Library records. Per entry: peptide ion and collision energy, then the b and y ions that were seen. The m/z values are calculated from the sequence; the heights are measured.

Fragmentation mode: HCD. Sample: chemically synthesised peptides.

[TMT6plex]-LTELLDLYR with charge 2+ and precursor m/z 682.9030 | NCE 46
(175.12 1.00) y1 | (338.18 0.16) y2 | (343.25 0.37) b1 | (444.30 0.23) b2 | (451.27 0.92) y3 | (461.26 0.01) y7 2+
(566.29 0.08) y4 | (573.34 0.83) b3 | (679.38 0.05) y5 | (686.43 0.49) b4 | (792.46 0.11) y6 | (799.51 0.10) b5
(914.54 0.45) b6 | (921.50 0.03) y7 | (1022.55 0.05) y8 | (1027.62 0.01) b7

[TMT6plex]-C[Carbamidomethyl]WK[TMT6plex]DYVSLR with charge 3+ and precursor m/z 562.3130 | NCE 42
(175.12 0.64) y1 | (288.20 0.06) y2 | (375.24 0.09) y3 | (390.20 0.17) b1 | (467.27 0.08) b3 2+ | (474.30 0.06) y4
(524.79 1.00) b4 2+ | (555.33 0.03) y7 2+ | (576.28 0.05) b2 | (606.32 0.33) b5 2+ | (637.37 0.50) y5 | (648.37 0.11) y8 2+
(655.85 0.20) b6 2+ | (699.37 0.15) b7 2+ | (752.39 0.09) y6

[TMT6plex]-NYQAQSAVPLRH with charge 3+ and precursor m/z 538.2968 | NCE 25
(156.08 0.15) y1 | (261.66 0.19) y4 2+ | (311.20 0.05) y5 2+ | (312.18 0.01) y2 | (344.21 0.03) b1 | (346.71 0.01) y6 2+
(390.23 0.03) y7 2+ | (425.26 0.03) y3 | (454.26 0.03) y8 2+ | (489.78 0.02) y9 2+ | (507.28 0.09) b2 | (522.31 1.00) y4
(621.38 0.20) y5 | (635.34 0.31) b3 | (692.42 0.14) y6 | (706.37 0.24) b4 | (729.41 0.04) b11 2+ | (779.45 0.29) y7
(834.43 0.07) b5 | (907.51 0.05) y8 | (921.46 0.03) b6 | (978.55 0.02) y9 | (992.50 0.13) b7 | (1091.57 0.04) b8

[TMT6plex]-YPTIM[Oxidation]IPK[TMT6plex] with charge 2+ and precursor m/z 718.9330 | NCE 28
(376.28 0.04) y1 | (393.23 1.00) b1 | (473.33 0.65) y2 | (490.29 0.02) b2 | (522.82 0.32) y7 2+ | (586.41 0.08) y3
(591.33 0.05) b3 | (704.42 0.14) b4 | (733.45 0.13) y4 | (846.53 0.07) y5 | (851.45 0.06) b5 | (964.54 0.16) b6
(1044.63 0.58) y7

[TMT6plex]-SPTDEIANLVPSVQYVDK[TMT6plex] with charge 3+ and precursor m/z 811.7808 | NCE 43
(317.20 0.11) b1 | (376.28 0.46) y1 | (491.30 0.22) y2 | (515.30 0.06) b3 | (590.37 0.16) y3 | (630.33 0.40) b4
(753.43 0.15) y4 | (759.37 1.00) b5 | (872.46 0.20) b6 | (881.49 0.05) y5 | (943.49 0.18) b7 | (980.56 0.02) y6
(1057.54 0.27) b8 | (1164.65 0.14) y8 | (1170.62 0.05) b9

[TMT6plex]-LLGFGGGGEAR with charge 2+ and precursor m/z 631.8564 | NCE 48
(175.12 0.94) y1 | (246.16 1.00) y2 | (343.25 0.93) b1 | (375.20 0.03) y3 | (432.22 0.04) y4 | (456.34 0.31) b2
(489.24 0.06) y5 | (513.36 0.56) b3 | (546.26 0.06) y6 | (603.28 0.12) y7 | (660.43 0.09) b4 | (717.45 0.09) b5
(750.35 0.04) y8 | (774.47 0.08) b6 | (807.37 0.14) y9 | (831.49 0.08) b7 | (888.51 0.08) b8 | (920.46 0.13) y10

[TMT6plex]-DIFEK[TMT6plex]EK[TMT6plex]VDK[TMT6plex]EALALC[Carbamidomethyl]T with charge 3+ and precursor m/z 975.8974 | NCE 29
(280.10 0.27) y2 | (345.20 0.25) b1 | (393.18 0.05) y3 | (458.28 0.13) b2 | (605.35 0.05) b3 | (610.85 0.06) b6 2+
(734.39 0.08) b4 | (789.48 0.11) b7 2+ | (839.01 0.14) b8 2+ | (853.50 0.08) y11 2+ | (896.53 1.00) b9 2+ | (1075.16 0.05) b10 2+
(1096.65 0.13) y13 2+ | (1134.64 0.37) y8 | (1139.68 0.06) b11 2+ | (1175.20 0.13) b12 2+ | (1220.69 0.05) b6 | (1231.74 0.14) b13 2+
(1234.71 0.06) y15 2+ | (1249.67 0.05) y9 | (1267.26 0.21) b14 2+ | (1291.25 0.10) y16 2+ | (1323.80 0.10) b15 2+ | (1348.73 0.11) y10

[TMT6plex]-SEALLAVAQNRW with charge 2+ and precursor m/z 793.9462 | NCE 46
(205.10 0.02) y1 | (317.20 0.21) b1 | (361.20 0.05) y2 | (446.24 0.58) b2 | (475.24 0.05) y3 | (517.28 0.77) b3
(630.37 1.00) b4 | (674.34 0.04) y5 | (743.45 0.58) b5 | (773.41 0.03) y6 | (814.49 0.38) b6 | (844.44 0.04) y7
(913.56 0.06) b7 | (957.53 0.04) y8 | (984.59 0.02) b8 | (1070.61 0.02) y9 | (1141.65 0.04) y10 | (1226.69 0.02) b10
(1270.69 0.01) y11

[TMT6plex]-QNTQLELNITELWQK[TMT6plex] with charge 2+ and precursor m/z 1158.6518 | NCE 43
(358.23 0.76) b1 | (376.28 0.53) y1 | (472.27 0.57) b2 | (504.33 0.34) y2 | (573.32 0.51) b3 | (690.41 0.22) y3
(701.38 1.00) b4 | (803.50 0.11) y4 | (814.46 0.45) b5 | (932.54 0.04) y5 | (943.50 0.66) b6 | (1033.59 0.05) y6
(1056.59 0.15) b7 | (1146.67 0.02) y7 | (1170.63 0.20) b8 | (1283.72 0.03) b9 | (1384.76 0.01) b10

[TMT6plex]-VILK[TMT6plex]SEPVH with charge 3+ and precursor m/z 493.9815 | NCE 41
(156.08 1.00) y1 | (255.15 0.04) y2 | (329.24 0.21) b1 | (352.20 0.03) y3 | (442.32 0.27) b2 | (456.84 0.31) b4 2+
(500.35 0.30) b5 2+ | (555.41 0.13) b3 | (564.87 0.61) b6 2+ | (613.40 0.26) b7 2+

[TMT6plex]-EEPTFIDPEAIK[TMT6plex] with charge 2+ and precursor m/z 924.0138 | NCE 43
(359.21 0.97) b1 | (376.28 0.87) y1 | (488.26 1.00) b2 | (489.36 0.29) y2 | (560.40 0.39) y3 | (585.31 0.12) b3
(686.36 0.28) b4 | (689.44 0.08) y4 | (786.49 0.97) y5 | (833.42 0.29) b5 | (901.52 0.07) y6 | (946.51 0.08) b6
(1014.60 0.03) y7 | (1061.54 0.39) b7 | (1161.67 0.02) y8 | (1287.63 0.03) b9 | (1359.77 0.02) y10

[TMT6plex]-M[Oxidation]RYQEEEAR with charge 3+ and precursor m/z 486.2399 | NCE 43
(175.12 0.53) y1 | (246.16 1.00) y2 | (267.16 0.01) b2 2+ | (375.20 0.23) y3 | (377.21 0.03) b1 | (477.24 0.02) b5 2+
(504.24 0.31) y4 | (540.76 0.22) y8 2+ | (541.76 0.04) b6 2+ | (633.28 0.26) y5 | (761.34 0.11) y6 | (924.41 0.11) y7

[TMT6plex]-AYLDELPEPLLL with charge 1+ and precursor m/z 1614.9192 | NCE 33
(245.19 0.03) y2 | (301.21 0.14) b1 | (455.32 0.14) y4 | (464.27 0.19) b2 | (577.35 0.13) b3 | (681.42 0.05) y6
(692.38 0.59) b4 | (821.42 1.00) b5 | (934.51 0.59) b6 | (1031.56 0.06) b7 | (1160.60 0.17) b8 | (1257.66 0.03) b9
(1370.74 0.06) b10 | (1483.82 0.04) b11